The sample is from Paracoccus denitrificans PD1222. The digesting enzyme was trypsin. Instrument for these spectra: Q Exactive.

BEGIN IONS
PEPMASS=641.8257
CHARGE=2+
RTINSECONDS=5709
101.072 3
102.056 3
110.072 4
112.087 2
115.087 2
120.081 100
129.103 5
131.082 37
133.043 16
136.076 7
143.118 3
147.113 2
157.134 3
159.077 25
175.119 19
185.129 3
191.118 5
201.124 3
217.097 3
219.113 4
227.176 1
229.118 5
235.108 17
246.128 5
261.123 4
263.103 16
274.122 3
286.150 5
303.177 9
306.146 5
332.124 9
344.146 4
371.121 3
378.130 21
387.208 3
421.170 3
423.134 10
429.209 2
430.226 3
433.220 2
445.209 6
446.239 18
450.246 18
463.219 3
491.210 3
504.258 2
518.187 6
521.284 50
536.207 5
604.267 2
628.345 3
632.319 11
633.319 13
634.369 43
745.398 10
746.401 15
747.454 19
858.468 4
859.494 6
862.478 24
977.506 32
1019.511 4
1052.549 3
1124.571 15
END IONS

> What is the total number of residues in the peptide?
Peptide length = 11 residues.

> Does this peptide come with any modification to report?
None.

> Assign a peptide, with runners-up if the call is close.
SAFDDLLAFQR
P(correct): 0.99

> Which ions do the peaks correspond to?
mz,ion
101.07,immonium Q
112.09,immonium R-NH3
120.08,immonium F
131.08,a2
157.13,int(LA-CO)
159.08,b2
175.12,y1
185.13,int(LA)
191.12,int(AF-CO)
201.12,int(DL-CO)
219.11,int(AF)
227.18,int(LL)
229.12,int(DL)
286.15,y2-NH3
303.18,y2
306.15,b3
344.15,int(DDL)
378.13,int(FDD)
421.17,b4
433.22,y3-NH3
450.25,y3
504.26,y4-NH3
518.19,b5-H2O
521.28,y4
633.32,parent-NH3 2+
634.37,y5
747.45,y6
862.48,y7
977.51,y8
1124.57,y9
Apparently also in the isolation window: DFC[Carbamidomethyl]ILWPSSR, 2+, precursor 640.81. Ions: b2 263.10, b3 423.13, y4 446.24, y5 632.32, y6 745.40